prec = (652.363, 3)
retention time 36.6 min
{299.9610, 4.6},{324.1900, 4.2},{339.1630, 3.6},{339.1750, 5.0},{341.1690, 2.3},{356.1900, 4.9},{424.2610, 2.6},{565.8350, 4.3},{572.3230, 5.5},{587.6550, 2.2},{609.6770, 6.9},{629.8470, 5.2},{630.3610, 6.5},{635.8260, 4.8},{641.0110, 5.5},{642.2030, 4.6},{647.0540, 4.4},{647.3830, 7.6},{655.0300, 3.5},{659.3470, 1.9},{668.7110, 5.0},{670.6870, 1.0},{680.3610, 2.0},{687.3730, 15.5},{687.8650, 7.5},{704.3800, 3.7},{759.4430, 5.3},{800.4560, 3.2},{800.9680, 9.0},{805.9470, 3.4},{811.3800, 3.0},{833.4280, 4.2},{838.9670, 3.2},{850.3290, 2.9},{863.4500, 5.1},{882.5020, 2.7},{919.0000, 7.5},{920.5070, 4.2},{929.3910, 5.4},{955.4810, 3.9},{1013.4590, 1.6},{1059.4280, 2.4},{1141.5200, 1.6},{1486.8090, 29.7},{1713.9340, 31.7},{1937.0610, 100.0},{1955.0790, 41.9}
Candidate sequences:
  QINLLDEELKEVVEKR - 90%
Modified residues: none
Elemental formula: C85H147N23O29
Intensity explained: 40%
Measured neutral mass: 1954.067 Da
Order not fixed by the main ion series: L9-K10, E11-R16
What each peak is: b3-NH3 = 339.1630; b3 = 356.1900; y15 3+ = 609.6770; y10 2+ = 629.8470; b6-NH3 = 680.3610; y11 2+ = 687.3730; b12-NH3 2+ = 704.3800; y6 = 759.4430; y13 2+ = 800.4560; b8 = 955.4810; y12 = 1486.8090; y14 = 1713.9340; precursor = 1955.0790

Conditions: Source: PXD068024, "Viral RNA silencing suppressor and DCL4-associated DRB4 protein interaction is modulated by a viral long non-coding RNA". Sampled organism(s): Nicotiana benthamiana. Experimental condition: material: leaf; treatment: TurboID-EYFP-p14 (bait); extract: streptavidin enrichment of biotinylated proteins; dose: 200 µM biotin; time: 40 h post-infiltration plus 6 h biotin; method: timsTOF Pro 2, DDA. Proteins were subjected to digestion with trypsin.